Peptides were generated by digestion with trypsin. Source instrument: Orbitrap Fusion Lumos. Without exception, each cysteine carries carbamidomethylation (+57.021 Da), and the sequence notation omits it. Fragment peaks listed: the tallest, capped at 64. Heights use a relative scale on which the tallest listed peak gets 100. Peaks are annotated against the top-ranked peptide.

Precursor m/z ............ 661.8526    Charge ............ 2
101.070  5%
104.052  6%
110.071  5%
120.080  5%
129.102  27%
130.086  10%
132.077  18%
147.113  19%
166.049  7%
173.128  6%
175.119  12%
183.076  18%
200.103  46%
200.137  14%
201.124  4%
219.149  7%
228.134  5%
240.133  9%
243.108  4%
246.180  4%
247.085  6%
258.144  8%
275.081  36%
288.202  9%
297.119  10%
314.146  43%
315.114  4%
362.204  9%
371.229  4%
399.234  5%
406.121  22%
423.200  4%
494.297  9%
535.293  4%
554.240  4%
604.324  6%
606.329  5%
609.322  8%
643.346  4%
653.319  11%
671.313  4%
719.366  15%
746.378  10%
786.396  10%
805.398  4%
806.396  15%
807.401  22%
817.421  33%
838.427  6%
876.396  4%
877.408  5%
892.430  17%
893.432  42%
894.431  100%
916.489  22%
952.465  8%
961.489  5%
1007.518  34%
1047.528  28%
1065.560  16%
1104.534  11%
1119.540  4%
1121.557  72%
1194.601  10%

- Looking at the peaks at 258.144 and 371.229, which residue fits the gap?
  The separation is 113.085, consistent with leucine or isoleucine (L/I) at residue mass 113.084.

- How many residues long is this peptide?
  Its length is 11 residues.

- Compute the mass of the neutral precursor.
  1321.691 Da, the result of (m/z minus 1.00728) times 2.

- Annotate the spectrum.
  101.070 (imm Q) | 120.080 (imm F) | 129.102 (y(1)-18) | 130.086 (y(1)-17) | 147.113 (y(1)) | 240.133 (b(2)-18) | 258.144 (b(2)) | 362.204 (y(3)) | 371.229 (b(3)) | 604.324 (y(5)) | 719.366 (b(6)) | 838.427 (y(7)) | 952.465 (y(8)) | 961.489 (b(8)) | 1047.528 (y(9)-18) | 1065.560 (y(9)) | 1194.601 (y(10))

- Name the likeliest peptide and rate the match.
    KELNSFLESQK | almost certain, 99%
Likely also present: NCMVAHDFTVK (2+), giving 246.180 (y(2)) | 275.081 (b(2)) | 406.121 (b(3)) | 494.297 (y(4)) | 609.322 (y(5)) | 746.378 (y(6)) | 817.421 (y(7)) | 916.489 (y(8))